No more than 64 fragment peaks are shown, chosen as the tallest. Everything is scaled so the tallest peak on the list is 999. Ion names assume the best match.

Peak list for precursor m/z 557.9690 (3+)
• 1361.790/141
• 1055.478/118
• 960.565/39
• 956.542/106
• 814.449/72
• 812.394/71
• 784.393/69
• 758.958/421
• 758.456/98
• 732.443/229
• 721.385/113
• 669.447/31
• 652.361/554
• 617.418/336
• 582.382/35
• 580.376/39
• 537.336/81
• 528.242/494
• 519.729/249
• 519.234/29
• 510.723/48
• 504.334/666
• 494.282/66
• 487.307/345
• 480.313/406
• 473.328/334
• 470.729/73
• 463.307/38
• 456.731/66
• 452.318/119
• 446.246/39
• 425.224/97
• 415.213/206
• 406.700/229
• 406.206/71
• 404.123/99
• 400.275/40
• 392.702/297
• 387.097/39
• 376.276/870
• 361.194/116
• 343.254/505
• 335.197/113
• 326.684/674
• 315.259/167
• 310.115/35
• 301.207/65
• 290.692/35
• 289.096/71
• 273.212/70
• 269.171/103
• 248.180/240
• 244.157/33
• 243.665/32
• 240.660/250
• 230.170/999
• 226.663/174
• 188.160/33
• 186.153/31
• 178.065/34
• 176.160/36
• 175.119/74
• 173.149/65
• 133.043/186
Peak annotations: C(cam) immonium (133.043), whole tag (230.170), b2++ (240.660), y2-NH3++ (244.157), b3++ (269.171), int. C[+57.0215]Q (289.096), int. HGD (310.115), a1 (315.259), b4++ (326.684), b1 (343.254), y1 (376.276), int. DC[+57.0215]Q (404.123), b5++ (406.700), a2 (452.318), b6++ (470.729), b2 (480.313), y2-NH3 (487.307), y2 (504.334), b7-H2O++ (519.234), b7-NH3++ (519.729), b7++ (528.242), b3 (537.336), y3 (617.418), b4 (652.361), y4 (732.443), a5 (784.393), b5 (812.394), b7 (1055.478)
Best hit: [+229.1629]-LHGDC[+57.0215]QDLQK[+229.1629]
Reliability: firm
Also possible: none found
Modifications: a TMT 6/10/11-plex tag on the N-terminus, carbamidomethylation on C5 and a TMT 6/10/11-plex tag on K10 | Elemental formula: C65[13C]8H120N18[15N]2O22S | Calculated monoisotopic mass: 1670.8816 Da | Mass error: +2.1 ppm | Explained intensity: 69% | Cleavages seen: 9 of 9 | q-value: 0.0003 | From protein: von Willebrand factor (VWF, P04275) | Location: 555-564 | Taxon: Homo sapiens | Observed mass: 1670.885 Da | Order not shown by the fragments: none

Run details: Sample source (organism): Homo sapiens. The sample: material: lung tissue; clinical group: never-smoker lung adenocarcinoma without EGFR or ALK alteration; extract: tryptic peptides, high-pH reversed-phase fraction, global proteome; fraction: 12. Enzyme used for proteolysis: trypsin. For these measurements the instrument was Q Exactive and fragmentation was done by HCD.